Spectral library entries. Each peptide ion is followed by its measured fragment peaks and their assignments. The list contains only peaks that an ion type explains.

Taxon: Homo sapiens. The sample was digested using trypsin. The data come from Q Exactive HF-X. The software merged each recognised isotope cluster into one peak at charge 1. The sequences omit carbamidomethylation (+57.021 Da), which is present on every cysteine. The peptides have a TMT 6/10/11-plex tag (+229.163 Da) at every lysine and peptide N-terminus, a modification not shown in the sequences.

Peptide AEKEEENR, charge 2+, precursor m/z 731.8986
112.087(11) [R-NH3 immonium]
175.119(64) [y1]
230.170(68) [intact tag]
272.136(16) [y2-NH3]
273.213(11) [a1]
289.162(85) [y2]
301.207(12) [b1]
418.205(27) [y3]
430.251(10) [b2]
458.780(14) [b4++]
517.278(21) [y6++]
523.300(11) [b5++]
547.248(29) [y4]
644.843(26) [b7++]
722.895(23) [p-H2O++]
916.553(13) [b4]
1045.595(14) [b5]
1174.639(24) [b6]
1462.792(1000) [p]
Confidence: 99%

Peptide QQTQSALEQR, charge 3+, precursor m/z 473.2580
101.071(134) [Q immonium]
112.087(108) [R-NH3 immonium]
158.092(134) [y1-NH3]
175.119(787) [y1]
230.170(1000) [intact tag]
286.151(121) [y2-NH3]
303.177(334) [y2]
330.234(72) [a1]
358.228(382) [b1]
432.220(199) [y3]
486.287(363) [b2]
545.305(248) [y4]
569.325(302) [b3-H2O]
587.335(119) [b3]
616.342(156) [y5]
703.373(348) [y6]
715.393(43) [b4]
814.406(47) [y7-NH3]
Confidence: 99%

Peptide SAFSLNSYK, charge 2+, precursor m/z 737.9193
120.081(78) [F immonium]
136.076(201) [Y immonium]
230.170(1000) [intact tag]
289.206(46) [a1]
317.202(142) [b1]
360.244(71) [a2]
376.276(338) [y1]
388.239(163) [b2]
507.314(64) [a3]
535.308(106) [b3]
539.340(100) [y2]
594.345(27) [a4]
622.340(146) [b4]
626.372(112) [y3]
728.912(38) [p-H2O++]
735.426(66) [b5]
740.414(117) [y4]
849.466(96) [b6]
853.499(48) [y5]
936.500(57) [b7]
940.532(97) [y6]
1087.602(46) [y7]
1158.641(52) [y8]
1474.832(905) [p]
Confidence: 99%